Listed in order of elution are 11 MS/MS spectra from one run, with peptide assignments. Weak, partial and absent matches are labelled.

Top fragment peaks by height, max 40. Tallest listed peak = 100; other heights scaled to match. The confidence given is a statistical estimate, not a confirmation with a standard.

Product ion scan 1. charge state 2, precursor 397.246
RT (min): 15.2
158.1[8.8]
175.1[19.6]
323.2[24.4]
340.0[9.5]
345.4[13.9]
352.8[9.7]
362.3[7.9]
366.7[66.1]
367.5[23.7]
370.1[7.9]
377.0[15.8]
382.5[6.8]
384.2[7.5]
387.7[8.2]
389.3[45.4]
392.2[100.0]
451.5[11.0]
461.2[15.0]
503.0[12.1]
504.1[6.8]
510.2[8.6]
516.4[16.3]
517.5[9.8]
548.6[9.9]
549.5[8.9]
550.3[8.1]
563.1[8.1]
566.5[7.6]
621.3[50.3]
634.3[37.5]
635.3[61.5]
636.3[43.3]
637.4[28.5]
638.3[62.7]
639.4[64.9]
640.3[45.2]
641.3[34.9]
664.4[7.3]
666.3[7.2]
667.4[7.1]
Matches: no peptide assigned

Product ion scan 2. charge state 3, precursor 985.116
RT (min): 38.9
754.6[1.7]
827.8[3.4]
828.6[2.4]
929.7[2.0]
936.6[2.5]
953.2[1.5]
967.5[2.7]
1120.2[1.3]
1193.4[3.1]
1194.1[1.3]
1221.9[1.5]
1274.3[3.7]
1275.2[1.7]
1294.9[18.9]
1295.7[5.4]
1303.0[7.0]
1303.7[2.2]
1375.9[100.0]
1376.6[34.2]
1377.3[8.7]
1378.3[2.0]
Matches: no peptide assigned

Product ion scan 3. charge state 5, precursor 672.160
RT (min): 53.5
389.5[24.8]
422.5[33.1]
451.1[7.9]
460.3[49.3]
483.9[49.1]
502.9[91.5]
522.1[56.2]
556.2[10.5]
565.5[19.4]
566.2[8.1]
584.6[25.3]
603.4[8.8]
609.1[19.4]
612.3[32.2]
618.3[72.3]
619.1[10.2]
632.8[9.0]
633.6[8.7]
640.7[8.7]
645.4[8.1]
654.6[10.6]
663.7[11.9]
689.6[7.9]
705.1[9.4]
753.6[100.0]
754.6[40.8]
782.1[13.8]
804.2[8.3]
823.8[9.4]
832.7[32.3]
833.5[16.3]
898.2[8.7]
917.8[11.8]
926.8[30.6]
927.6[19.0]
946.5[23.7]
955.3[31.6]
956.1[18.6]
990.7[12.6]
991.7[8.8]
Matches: {"(+304.21)-K(+304.21)QHYVLAGGMGTPGEEEPSRPSPAPR": "fairly confident"}
Fragment assignments:
502.9: y14³⁺
618.3: y18³⁺
632.8: b5²⁺
689.6: b6²⁺
705.1: y13²⁺
753.6: y14²⁺ or b8²⁺
782.1: b9²⁺
804.2: y15²⁺
832.7: y16²⁺
898.2: y17²⁺
926.8: y18²⁺ or b12²⁺
955.3: y19²⁺
990.7: y20²⁺

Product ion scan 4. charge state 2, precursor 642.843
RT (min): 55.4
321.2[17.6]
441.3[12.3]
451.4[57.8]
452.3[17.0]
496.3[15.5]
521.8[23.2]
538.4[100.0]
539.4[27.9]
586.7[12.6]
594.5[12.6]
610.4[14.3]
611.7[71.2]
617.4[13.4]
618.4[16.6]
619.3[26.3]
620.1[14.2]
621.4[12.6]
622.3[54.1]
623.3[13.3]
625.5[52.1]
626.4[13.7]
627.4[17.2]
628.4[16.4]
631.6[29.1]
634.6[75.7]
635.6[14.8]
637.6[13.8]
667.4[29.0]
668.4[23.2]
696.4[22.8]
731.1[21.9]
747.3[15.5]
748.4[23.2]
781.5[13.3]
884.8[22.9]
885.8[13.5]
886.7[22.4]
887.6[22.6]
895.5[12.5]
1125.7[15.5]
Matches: unidentified

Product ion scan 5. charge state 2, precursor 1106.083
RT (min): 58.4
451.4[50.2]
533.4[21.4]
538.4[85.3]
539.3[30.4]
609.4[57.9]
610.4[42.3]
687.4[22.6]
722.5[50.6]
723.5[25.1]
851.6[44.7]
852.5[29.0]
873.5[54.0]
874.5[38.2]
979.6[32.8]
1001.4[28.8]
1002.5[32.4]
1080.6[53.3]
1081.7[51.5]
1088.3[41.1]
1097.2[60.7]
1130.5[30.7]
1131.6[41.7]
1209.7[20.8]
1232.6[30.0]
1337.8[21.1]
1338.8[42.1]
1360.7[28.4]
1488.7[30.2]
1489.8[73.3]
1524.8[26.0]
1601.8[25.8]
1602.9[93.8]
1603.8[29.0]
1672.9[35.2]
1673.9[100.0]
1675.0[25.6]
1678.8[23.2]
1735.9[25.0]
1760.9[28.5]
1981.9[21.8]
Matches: unidentified

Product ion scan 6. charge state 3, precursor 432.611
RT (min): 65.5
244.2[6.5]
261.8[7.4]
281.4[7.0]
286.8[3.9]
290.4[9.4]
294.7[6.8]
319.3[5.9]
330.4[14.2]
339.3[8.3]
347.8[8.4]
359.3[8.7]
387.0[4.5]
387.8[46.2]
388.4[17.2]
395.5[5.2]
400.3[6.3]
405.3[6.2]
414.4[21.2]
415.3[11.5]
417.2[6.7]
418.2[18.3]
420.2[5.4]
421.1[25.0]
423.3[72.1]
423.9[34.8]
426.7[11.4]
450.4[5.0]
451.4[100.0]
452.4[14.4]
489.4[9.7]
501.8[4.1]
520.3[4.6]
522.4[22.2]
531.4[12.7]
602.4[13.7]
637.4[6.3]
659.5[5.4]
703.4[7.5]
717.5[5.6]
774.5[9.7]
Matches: {"(+304.21)-ALLGDAK(+304.21)": "tentative"}
Fragment assignments:
261.8: y2²⁺
319.3: y3²⁺
330.4: b4²⁺
347.8: y4²⁺
387.8: b5²⁺
414.4: b6-H2O²⁺
423.3: b6²⁺
426.7: precursor-H2O³⁺
451.4: y1
452.4: y1 M+1
489.4: b2
522.4: y2
602.4: b3
637.4: y3
659.5: b4
774.5: b5

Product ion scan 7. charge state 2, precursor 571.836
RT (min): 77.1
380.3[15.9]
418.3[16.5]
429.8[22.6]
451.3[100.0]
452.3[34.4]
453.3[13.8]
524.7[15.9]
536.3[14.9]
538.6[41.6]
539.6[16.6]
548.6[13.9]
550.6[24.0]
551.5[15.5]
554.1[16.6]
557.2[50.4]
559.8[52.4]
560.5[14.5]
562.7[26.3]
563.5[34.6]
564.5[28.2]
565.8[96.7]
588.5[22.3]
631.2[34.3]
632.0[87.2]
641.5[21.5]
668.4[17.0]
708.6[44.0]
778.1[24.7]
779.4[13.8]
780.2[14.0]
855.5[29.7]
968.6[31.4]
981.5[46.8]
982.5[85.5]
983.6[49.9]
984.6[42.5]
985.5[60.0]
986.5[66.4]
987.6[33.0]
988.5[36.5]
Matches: no reliable match

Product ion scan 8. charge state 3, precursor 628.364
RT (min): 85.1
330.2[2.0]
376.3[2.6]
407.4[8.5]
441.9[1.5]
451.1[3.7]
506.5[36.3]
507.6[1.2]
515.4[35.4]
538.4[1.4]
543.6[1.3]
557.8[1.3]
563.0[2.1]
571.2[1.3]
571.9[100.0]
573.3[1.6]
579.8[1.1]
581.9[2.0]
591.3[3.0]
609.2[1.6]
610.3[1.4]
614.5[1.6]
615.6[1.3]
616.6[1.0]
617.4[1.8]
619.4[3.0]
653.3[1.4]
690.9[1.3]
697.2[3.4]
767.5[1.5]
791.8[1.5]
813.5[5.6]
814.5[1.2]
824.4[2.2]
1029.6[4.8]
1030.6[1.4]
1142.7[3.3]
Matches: no peptide assigned

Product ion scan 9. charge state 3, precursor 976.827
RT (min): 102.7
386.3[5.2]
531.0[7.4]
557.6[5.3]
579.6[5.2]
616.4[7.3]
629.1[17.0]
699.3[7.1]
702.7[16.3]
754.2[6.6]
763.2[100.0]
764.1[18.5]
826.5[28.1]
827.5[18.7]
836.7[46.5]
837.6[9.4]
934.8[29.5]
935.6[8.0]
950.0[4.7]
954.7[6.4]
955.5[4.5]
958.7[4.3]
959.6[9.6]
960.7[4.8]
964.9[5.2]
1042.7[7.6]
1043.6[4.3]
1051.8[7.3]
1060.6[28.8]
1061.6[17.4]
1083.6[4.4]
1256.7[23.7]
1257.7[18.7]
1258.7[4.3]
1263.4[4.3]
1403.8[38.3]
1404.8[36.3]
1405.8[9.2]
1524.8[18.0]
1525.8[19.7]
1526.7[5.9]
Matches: no confident match

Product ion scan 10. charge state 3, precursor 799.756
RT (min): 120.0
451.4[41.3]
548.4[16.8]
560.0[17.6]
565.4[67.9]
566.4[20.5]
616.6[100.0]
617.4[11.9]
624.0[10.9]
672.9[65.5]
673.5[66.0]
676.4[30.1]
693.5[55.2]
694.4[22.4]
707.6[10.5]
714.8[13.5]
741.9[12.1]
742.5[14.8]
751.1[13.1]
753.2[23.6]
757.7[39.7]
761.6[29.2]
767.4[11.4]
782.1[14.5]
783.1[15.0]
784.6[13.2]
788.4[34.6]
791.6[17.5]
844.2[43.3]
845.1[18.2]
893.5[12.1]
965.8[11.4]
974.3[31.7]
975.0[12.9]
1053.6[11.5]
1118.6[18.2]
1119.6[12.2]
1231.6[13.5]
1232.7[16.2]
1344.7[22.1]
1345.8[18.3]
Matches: {"(+304.21)-NQSY(+79.97)LQLLC(+57.02)SLQNK(+304.21)": "leaning", "(+304.21)-NQS(+79.97)YLQLLC(+57.02)SLQNK(+304.21)": "doubtful"}
Same sequence; the site is what is uncertain.
Fragment assignments, assuming the first:
451.4: y1
548.4: y2-NH3
560.0: b6²⁺
565.4: y2
566.4: y2 M+1
616.6: b7²⁺
672.9: b8²⁺
676.4: y3-NH3
693.5: y3
694.4: y3 M+1
753.2: b9²⁺
844.2: b11-H2O²⁺
893.5: y5
974.3: b13²⁺
1053.6: y6
1118.6: b6
1119.6: b6 M+1
1231.6: b7
1344.7: b8
1345.8: b8 M+1

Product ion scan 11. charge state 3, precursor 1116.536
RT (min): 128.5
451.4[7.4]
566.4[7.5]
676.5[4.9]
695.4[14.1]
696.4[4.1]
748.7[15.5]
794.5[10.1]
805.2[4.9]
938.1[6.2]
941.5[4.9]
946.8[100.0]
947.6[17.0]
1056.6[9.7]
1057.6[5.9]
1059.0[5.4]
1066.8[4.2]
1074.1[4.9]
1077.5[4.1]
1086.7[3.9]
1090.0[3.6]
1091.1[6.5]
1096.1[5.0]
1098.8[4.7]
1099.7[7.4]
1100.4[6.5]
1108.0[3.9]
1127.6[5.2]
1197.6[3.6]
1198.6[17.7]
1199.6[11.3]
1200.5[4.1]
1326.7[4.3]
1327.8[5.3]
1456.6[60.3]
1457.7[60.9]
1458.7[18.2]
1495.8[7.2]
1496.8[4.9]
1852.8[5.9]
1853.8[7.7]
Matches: no confident match

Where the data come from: Sample origin: Rattus norvegicus. Trypsin digestion, TMTpro 16-plex labelling, high pH reversed-phase fractionation (20 fractions), optional TiO2/FeNTA phosphopeptide enrichment, nano-LC-MS/MS on Orbitrap Fusion Lumos. Experimental condition: material: neurointermediate lobe of pituitary; strain: Sprague Dawley; fraction: 12. The protease used was trypsin. For these measurements the instrument was Orbitrap Fusion Lumos and fragmentation was done by CID. Fragments were measured at unit resolution, so match them within 0.5 m/z.